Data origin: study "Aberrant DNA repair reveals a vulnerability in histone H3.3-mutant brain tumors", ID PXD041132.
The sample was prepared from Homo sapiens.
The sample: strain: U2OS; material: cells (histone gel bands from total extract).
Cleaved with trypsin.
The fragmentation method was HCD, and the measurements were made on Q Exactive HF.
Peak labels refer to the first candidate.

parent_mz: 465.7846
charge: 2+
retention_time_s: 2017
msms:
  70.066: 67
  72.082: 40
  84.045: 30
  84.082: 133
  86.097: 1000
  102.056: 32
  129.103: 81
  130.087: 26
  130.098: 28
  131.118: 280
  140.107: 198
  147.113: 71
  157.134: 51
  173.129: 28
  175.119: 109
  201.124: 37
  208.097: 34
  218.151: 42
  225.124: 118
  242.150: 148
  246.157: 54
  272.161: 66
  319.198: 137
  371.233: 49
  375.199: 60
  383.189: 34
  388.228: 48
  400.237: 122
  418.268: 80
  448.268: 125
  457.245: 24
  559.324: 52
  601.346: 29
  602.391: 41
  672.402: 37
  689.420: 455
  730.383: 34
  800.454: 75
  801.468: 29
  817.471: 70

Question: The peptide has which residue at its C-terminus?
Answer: Lysine, i.e. K.

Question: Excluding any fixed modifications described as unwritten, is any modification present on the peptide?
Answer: Yes. What should be reported: propionylation on K4.

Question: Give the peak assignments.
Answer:
147.113: y1
218.151: y2
319.198: y3
418.268: y4
602.391: y5
689.420: y6
817.471: y7
242.150: b2
129.103: y1-H2O
130.087: y1-NH3
201.124: y2-NH3
672.402: y6-NH3
800.454: y7-NH3
400.237: y7-H2O++
225.124: b2-NH3
272.161: internal-SK(prop)
72.082: imm(V)
84.045: imm(Q-NH3)
84.082: imm(K-NH3)
86.097: imm(L/I)

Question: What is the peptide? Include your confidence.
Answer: LQSK(prop)VTAK
Est. probability: 90%

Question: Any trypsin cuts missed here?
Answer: No missed cleavages.

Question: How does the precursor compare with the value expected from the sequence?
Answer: Calc. m/z 465.7846, error +0.1 ppm.